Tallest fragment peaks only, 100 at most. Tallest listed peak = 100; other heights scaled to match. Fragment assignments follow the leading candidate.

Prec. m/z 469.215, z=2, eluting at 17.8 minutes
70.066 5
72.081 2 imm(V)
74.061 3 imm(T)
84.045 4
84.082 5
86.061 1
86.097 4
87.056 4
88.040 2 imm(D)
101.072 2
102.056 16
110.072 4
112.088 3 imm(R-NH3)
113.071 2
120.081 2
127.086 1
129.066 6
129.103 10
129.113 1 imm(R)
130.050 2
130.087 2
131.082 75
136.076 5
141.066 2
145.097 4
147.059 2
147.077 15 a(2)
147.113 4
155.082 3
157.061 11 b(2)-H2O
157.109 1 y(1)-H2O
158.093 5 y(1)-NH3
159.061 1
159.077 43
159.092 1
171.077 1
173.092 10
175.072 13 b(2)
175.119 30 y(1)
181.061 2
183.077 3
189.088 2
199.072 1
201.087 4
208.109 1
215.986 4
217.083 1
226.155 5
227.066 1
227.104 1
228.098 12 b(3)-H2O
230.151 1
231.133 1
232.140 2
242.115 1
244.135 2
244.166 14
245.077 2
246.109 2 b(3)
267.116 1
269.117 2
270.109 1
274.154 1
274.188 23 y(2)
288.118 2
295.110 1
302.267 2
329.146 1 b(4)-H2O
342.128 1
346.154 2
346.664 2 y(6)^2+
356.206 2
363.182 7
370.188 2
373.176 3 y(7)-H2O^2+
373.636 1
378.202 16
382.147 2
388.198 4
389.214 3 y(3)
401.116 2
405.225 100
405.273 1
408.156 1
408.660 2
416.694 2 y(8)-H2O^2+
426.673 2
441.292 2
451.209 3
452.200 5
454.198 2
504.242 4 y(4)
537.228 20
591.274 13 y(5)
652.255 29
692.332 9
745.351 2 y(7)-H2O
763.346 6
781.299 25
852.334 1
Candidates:
1. SSATSDDVR: very high, 99%
Modified residues: none
Monoisotopic mass: 936.4149 Da
Explained intensity: 22%
Cleavages seen: 7 of 8
Protein match: Plastid lipid-associated protein/fibrillin conserved domain-containing protein (Esi_0033_0059, D7FXJ9)
Location: 43-51
Organism: Ectocarpus siliculosus
Measured neutral mass: 936.415 Da
Peptide ends: one end was not made by the enzyme
Stretches of unproven order: none

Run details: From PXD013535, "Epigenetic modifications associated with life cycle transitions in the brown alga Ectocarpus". The biological source of the sample is Ectocarpus siliculosus. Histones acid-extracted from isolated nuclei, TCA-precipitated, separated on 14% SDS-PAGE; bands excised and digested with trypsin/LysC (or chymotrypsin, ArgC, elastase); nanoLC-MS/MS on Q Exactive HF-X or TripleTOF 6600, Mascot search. Proteolytic enzyme: trypsin. Instrument: Q Exactive HF-X (fragmentation by HCD).